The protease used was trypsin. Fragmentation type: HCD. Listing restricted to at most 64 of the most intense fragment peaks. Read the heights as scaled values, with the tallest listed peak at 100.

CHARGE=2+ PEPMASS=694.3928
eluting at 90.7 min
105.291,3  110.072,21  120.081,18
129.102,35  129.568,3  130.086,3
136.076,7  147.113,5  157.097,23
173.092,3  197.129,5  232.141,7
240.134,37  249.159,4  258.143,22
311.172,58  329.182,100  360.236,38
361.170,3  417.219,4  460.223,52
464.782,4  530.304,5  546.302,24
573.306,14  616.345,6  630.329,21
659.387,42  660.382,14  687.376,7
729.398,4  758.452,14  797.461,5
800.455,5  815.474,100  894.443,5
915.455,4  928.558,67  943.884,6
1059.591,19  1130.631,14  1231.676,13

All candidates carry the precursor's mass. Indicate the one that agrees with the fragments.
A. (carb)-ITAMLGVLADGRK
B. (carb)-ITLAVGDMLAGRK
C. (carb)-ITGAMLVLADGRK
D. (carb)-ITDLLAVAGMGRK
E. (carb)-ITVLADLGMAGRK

(carb)-ITAMLGVLADGRK, listed as A.

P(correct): 0.99
Peak identities: 129.102 [a1], 130.086 [y1-NH3], 147.113 [y1], 157.097 [b1], 173.092 [int. TA], 240.134 [b2-H2O], 258.143 [b2], 311.172 [b3-H2O], 329.182 [b3], 360.236 [y3], 417.219 [int. TAML], 460.223 [b4], 464.782 [y9²⁺], 530.304 [y10²⁺], 546.302 [y5], 573.306 [b5], 616.345 [y12²⁺], 630.329 [b6], 659.387 [y6], 729.398 [b7], 758.452 [y7], 797.461 [y8-H2O], 815.474 [y8], 928.558 [y9], 1059.591 [y10], 1130.631 [y11], 1231.676 [y12]